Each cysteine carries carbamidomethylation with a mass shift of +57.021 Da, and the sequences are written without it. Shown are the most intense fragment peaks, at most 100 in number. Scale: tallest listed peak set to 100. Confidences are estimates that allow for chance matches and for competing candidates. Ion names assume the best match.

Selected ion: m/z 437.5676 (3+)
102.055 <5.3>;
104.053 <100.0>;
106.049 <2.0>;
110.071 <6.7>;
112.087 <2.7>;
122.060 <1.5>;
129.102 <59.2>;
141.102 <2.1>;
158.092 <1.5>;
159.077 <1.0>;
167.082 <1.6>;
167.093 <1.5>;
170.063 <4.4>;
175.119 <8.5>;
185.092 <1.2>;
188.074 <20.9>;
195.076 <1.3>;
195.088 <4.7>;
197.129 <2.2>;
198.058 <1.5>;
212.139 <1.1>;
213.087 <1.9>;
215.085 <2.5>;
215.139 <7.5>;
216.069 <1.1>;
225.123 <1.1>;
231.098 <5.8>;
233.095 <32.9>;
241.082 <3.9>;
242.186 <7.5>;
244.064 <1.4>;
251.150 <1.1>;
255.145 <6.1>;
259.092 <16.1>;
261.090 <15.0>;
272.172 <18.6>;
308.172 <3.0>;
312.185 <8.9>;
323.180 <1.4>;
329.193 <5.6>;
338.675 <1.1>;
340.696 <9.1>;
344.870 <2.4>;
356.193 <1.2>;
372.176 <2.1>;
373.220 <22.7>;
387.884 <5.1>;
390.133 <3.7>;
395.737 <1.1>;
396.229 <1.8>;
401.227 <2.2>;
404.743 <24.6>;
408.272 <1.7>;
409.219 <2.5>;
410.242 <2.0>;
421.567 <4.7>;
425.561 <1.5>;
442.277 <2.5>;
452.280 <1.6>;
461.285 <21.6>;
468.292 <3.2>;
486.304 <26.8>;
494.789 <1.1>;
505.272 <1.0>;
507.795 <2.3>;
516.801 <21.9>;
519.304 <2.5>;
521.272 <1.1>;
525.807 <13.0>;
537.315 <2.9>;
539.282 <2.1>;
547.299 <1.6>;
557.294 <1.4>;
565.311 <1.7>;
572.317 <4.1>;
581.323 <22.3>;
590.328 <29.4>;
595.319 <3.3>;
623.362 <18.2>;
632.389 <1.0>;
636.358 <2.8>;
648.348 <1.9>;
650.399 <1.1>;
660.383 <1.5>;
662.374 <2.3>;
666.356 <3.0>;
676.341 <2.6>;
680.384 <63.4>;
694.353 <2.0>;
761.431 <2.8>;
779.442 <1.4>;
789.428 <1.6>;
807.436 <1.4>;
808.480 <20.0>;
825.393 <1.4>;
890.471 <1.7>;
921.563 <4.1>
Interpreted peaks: 102.06 (immonium E), 104.05 (immonium M), 110.07 (immonium H), 112.09 (immonium R-NH3), 158.09 (y1-NH3), 167.09 (int GH-CO), 175.12 (y1), 195.09 (int GH), 197.13 (int LT-H2O), 215.14 (int LT), 231.10 (int EE-CO), 233.10 (a2), 241.08 (int EE-H2O), 242.19 (int LK), 251.15 (int HL), 255.15 (y2-NH3), 259.09 (int EE), 261.09 (b2), 272.17 (y2), 308.17 (int GHL), 312.19 (y5++), 323.18 (int KGH), 340.70 (y6++), 356.19 (y3-NH3), 372.18 (int EEL), 373.22 (y3), 390.13 (b3), 395.74 (y7-H2O++), 396.23 (y7-NH3++), 404.74 (y7++), 409.22 (int GHLT), 452.28 (y8-H2O++), 461.29 (y8++), 468.29 (y4-H2O), 486.30 (y4), 516.80 (y9-H2O++), 525.81 (y9++), 581.32 (y10-H2O++), 590.33 (y10++), 623.36 (y5), 662.37 (y6-H2O), 680.38 (y6), 808.48 (y7), 825.39 (b7), 921.56 (y8)
Interpretation: MEELKGHLTPR
Confidence: near certain, 99%
Modifications: none
Chemical formula: C56H95N17O17S
Theoretical neutral mass: 1309.6813 Da
Error: -0.2 ppm
Share of listed intensity explained: 76%
Backbone bonds with an ion: 10 of 10
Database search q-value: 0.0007
Source protein: Apolipoprotein A-IV (Apoa4, P06728)
Location: 194-204
Protein's organism: Mus musculus
Termini: one end was not made by the enzyme

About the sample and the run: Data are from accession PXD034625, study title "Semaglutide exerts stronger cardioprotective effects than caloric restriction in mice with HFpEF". Sampled organism(s): Mus musculus. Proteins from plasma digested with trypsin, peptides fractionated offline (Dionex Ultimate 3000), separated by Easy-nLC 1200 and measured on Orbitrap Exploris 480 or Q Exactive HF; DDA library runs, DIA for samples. Experimental condition: material: blood plasma. Enzyme: trypsin. Frag. method: HCD.